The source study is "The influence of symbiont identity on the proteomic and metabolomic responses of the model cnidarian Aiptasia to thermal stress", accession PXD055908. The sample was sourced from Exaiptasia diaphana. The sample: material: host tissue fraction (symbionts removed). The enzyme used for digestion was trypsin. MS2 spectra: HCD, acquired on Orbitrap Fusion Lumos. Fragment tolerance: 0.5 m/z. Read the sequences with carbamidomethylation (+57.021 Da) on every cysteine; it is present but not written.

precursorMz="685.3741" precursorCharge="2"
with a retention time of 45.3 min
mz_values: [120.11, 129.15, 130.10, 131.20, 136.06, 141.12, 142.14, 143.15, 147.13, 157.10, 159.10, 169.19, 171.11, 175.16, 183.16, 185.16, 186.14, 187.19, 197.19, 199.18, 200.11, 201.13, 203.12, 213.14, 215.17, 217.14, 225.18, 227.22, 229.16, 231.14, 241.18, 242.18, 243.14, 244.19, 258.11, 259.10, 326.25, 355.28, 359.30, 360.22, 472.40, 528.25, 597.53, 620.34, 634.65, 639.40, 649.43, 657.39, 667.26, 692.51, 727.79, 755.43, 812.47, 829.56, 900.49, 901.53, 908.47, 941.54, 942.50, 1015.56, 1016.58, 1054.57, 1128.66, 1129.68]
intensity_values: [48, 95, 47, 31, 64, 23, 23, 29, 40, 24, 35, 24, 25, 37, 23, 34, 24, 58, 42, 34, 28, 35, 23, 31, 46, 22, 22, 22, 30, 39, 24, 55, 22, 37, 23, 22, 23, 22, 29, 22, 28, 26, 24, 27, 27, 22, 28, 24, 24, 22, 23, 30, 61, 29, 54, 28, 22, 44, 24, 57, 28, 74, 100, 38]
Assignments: 175.16 (y1 +R), 359.30 (y3 +LA), 472.40 (y4 +I), 829.56 (y7 +QND), 900.49 (y8 +A), 1015.56 (y9 +D), 1128.66 (y10 +L), 242.18 (b2 +IQ), 355.28 (b3 +L), 157.10 (y1-H2O), 229.16 (y2-NH3), 225.18 (b2-NH3), 901.53 (y8+i), 1016.58 (y9+i), 1129.68 (y10+i)
Proposed peptides:
* IQLDAQNDILAR: very high
Modified residues: none; Elemental formula: C58H100N18O20; Theoretical neutral mass: 1368.7361 Da; Error: -1.8 ppm; Matched intensity: 26%; Bond coverage: 7 of 11; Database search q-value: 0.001; Organism: Exaiptasia diaphana; Measured neutral mass: 1368.734 Da